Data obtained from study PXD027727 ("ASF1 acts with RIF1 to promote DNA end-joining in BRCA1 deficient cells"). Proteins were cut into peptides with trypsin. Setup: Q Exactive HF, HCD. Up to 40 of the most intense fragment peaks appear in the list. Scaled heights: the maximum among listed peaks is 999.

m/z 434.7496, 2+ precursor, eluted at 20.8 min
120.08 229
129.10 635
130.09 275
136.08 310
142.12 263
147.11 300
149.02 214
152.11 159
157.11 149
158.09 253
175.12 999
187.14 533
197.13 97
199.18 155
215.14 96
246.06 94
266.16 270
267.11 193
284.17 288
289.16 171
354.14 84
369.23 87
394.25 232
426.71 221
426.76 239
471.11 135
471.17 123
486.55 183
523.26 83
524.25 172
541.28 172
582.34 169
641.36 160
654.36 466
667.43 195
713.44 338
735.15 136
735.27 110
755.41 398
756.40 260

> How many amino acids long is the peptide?
Its length is 7 residues.

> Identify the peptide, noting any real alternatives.
LTLQEHK
Certainty: very strong
Alternative assignments: nothing close

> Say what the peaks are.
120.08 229 ?
129.10 635 y1-18
130.09 275 y1-17
136.08 310 ?
142.12 263 ?
147.11 300 y1
149.02 214 ?
152.11 159 ?
157.11 149 ?
158.09 253 ?
175.12 999 ?
187.14 533 a2
197.13 97 b2-18
199.18 155 ?
215.14 96 b2
246.06 94 ?
266.16 270 y2-18
267.11 193 ?
284.17 288 y2
289.16 171 ?
354.14 84 ?
369.23 87 ?
394.25 232 ?
426.71 221 ?
426.76 239 ?
471.11 135 ?
471.17 123 ?
486.55 183 ?
523.26 83 y4-18
524.25 172 y4-17
541.28 172 y4
582.34 169 ?
641.36 160 ?
654.36 466 y5
667.43 195 ?
713.44 338 ?
735.15 136 ?
735.27 110 ?
755.41 398 y6
756.40 260 ?